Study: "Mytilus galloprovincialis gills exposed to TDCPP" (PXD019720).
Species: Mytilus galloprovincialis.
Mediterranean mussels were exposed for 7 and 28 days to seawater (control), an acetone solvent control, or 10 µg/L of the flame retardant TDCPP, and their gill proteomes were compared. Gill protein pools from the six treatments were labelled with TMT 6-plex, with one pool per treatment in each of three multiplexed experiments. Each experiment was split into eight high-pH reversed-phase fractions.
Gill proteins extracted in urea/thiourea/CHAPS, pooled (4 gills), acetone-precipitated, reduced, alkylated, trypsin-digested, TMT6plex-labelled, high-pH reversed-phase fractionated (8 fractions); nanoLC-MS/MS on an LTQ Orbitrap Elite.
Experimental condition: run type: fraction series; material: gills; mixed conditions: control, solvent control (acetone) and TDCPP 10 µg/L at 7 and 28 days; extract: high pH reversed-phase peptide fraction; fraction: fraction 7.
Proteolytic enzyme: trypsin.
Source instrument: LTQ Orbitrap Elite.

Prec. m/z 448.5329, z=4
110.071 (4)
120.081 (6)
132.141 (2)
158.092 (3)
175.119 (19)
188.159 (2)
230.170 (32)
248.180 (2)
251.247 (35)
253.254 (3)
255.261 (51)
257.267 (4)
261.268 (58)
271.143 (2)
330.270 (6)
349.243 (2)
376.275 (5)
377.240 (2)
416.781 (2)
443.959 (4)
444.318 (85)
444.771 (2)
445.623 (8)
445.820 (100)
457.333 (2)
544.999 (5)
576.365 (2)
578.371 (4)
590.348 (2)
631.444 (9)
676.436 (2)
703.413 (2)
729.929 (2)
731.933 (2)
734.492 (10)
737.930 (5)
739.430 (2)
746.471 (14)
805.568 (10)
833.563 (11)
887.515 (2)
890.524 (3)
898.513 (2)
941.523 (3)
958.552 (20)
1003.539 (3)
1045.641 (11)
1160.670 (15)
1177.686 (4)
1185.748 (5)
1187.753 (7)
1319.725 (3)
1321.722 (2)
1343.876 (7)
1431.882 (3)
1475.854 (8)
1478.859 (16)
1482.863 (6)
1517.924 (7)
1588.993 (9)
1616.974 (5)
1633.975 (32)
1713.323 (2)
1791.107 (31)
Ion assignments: y1 +R (175.12), y3 +K[TMT6plex]V (631.44), y4 +D (746.47), y6 +PD (958.55), b1 +[TMT6plex]-F (377.24), b2 +K[TMT6plex] (734.49), b3 +V (833.56), b5 +PD (1045.64), b6 +D (1160.67), b7 +K[TMT6plex] (1517.92), y1-NH3 (158.09), y6-NH3 (941.52), a1 (349.24), a3 (805.57), precursor (1791.11), imm. F (120.08), whole tag (230.17)
Peptide candidates: {"[TMT6plex]-FK[TMT6plex]VPDDK[TMT6plex]VR": "99%"}
Elemental formula: C74[13C]12H142N17[15N]3O20; Calculated mass: 1790.1023 Da; Share of listed intensity explained: 28%; Bonds covered: 7 of 8; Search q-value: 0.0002; From protein: ADP-ribose pyrophosphatase (MGAL_10B033370, A0A8B6BNP6); Protein positions: 82-90; Species: Mytilus galloprovincialis; Measured neutral mass: 1790.102 Da; Order taken from the database: P4-D5